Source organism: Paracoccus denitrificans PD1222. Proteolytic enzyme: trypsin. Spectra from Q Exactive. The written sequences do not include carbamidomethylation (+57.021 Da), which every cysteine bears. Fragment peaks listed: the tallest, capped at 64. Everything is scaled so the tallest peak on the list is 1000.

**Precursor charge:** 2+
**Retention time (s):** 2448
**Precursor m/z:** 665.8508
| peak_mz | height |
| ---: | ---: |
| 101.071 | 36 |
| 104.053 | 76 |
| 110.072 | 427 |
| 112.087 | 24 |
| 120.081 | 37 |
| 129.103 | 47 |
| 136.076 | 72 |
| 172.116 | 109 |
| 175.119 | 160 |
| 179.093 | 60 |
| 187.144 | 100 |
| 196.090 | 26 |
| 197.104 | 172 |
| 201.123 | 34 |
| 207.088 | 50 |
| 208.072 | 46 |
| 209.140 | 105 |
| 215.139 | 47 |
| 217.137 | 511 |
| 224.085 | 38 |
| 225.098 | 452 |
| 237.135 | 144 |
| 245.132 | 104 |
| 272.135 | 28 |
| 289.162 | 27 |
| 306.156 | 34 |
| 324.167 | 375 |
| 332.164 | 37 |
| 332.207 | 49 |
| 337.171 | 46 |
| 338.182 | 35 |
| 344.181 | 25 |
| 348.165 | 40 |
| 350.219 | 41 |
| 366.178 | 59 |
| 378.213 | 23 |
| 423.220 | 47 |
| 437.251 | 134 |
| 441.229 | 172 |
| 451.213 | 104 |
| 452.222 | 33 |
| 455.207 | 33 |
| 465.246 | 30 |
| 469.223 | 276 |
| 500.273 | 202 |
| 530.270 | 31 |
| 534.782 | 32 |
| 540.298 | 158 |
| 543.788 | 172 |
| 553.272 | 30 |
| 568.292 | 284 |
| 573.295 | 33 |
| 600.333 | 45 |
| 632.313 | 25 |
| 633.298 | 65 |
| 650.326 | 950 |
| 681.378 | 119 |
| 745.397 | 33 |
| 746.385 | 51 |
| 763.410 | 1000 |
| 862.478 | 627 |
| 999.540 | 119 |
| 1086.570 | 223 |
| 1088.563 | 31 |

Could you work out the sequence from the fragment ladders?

The precursor at m/z 665.8508, charge 2+, has a neutral mass of 1329.687 Da.

Here is the y series, read from the C-terminus and starting from water plus a proton (19.018):
y1 175.119: +156.101 = R
y2 289.162: +114.043 = N
y3 452.222: +163.060 = Y
y4 553.272: +101.050 = T
y5 650.326: +97.054 = P
y6 763.410: +113.084 = L/I
y7 862.478: +99.068 = V
y8 999.540: +137.062 = H
y9 1086.570: +87.030 = S
MH+ exceeds the last y ion by 244.12, corresponding to maybe F + P, or L/I + M; order not shown

Reading from the N-terminal end, the b series starts at a proton (1.007):
b2 245.132: +244.125 = maybe F + P, or L/I + M; order not shown
b3 332.164: +87.032 = S
b4 469.223: +137.059 = H
b5 568.292: +99.069 = V
b6 681.378: +113.086 = L/I

Together the steps give [gap 244.125]SHVLPTYNR, with each open stretch written as its mass. L = Leu or Ile.

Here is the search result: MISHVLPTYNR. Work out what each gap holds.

Gap 244.125 -> MI (244.125)
Peptide mass: 1329.686 Da (calculated).

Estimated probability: 99%
What each peak is: 175.12: y1+ | 289.16: y2+ | 452.22: y3+ | 553.27: y4+ | 650.33: y5+ | 763.41: y6+ | 862.48: y7+ | 999.54: y8+ | 500.27: y8++ | 1086.57: y9+ | 543.79: y9++ | 600.33: y10++ | 245.13: b2+ | 332.16: b3+ | 469.22: b4+ | 568.29: b5+ | 681.38: b6+ | 272.14: y2-NH3+ | 632.31: y5-H2O+ | 633.30: y5-NH3+ | 745.40: y6-H2O+ | 746.39: y6-NH3+ | 534.78: y9-H2O++ | 451.21: b4-H2O+ | 217.14: a2+ | 441.23: a4+ | 540.30: a5+ | 197.10: int. SH-CO | 201.12: int. IS | 207.09: int. SH-H2O | 209.14: int. HV-CO | 225.10: int. SH | 237.14: int. HV | 306.16: int. SHV-H2O | 324.17: int. SHV | 338.18: int. ISH | 350.22: int. HVL | 437.25: int. ISHV | 104.05: imm M | 110.07: imm H | 112.09: imm R-NH3 | 136.08: imm Y